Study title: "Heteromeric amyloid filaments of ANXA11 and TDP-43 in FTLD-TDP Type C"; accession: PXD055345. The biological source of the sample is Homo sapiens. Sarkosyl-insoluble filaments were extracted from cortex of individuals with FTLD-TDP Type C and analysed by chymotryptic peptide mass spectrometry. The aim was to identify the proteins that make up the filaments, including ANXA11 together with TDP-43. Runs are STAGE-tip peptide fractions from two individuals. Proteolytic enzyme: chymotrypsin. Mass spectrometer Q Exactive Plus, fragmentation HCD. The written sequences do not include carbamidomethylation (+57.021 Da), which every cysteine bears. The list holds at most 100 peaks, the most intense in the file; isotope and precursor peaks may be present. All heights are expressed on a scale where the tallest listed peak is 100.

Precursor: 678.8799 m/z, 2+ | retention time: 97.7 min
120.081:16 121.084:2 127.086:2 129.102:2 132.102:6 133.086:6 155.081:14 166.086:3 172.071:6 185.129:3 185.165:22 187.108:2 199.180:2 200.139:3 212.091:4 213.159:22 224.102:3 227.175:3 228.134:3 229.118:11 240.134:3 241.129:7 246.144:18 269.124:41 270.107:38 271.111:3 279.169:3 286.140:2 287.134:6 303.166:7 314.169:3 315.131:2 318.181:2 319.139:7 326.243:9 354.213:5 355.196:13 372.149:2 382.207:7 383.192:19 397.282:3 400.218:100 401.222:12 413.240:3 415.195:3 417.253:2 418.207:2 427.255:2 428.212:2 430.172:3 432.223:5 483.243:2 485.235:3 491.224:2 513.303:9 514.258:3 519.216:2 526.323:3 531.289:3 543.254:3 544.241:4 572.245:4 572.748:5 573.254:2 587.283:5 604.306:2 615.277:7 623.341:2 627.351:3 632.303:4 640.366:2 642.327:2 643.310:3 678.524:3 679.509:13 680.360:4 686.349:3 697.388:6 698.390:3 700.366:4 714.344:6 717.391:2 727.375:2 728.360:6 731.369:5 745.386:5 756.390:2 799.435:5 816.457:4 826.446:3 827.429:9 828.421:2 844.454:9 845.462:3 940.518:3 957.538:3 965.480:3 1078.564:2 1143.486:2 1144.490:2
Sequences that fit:
#1 VILAENGFLPGNL, 99%
Mods: none | Calculated mass: 1355.7449 Da | Error: +0.3 ppm | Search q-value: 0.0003 | Protein: Sodium/potassium-transporting ATPase subunit alpha-3 (ATP1A3, P13637) | Protein's organism: Homo sapiens | Residues the ladder does not order: V1-I2
Peak assignments: 120.081 is Imm-F | 121.084 is Imm-F 13C | 127.086 is internal PG-CO | 132.102 is y1 | 155.081 is internal PG | 172.071 is internal NG | 185.129 is internal LA | 185.165 is a2 | 199.180 is internal IL-CO | 213.159 is b2 | 227.175 is internal IL | 228.134 is y2-H2O | 229.118 is y2-NH3 | 246.144 is y2 | 269.124 is internal PGN | 286.140 is y3-NH3 | 303.166 is y3 | 314.169 is internal LAE | 315.131 is internal AEN | 318.181 is internal GFL | 319.139 is internal NGF | 326.243 is b3 | 372.149 is internal AENG | 382.207 is y4-H2O | 383.192 is y4-NH3 | 397.282 is b4 | 400.218 is y4 | 401.222 is y4 13C | 427.255 is internal ILAE | 428.212 is internal LAEN | 432.223 is internal NGFL | 513.303 is y5 | 526.323 is b5 | 623.341 is b6-NH3 | 640.366 is b6 | 697.388 is b7 | 698.390 is b7 13C | 700.366 is y7-NH3 | 717.391 is y7 | 816.457 is a8 | 826.446 is b8-H2O | 827.429 is b8-NH3 | 844.454 is b8 | 845.462 is b8 13C | 940.518 is b9-NH3 | 957.538 is b9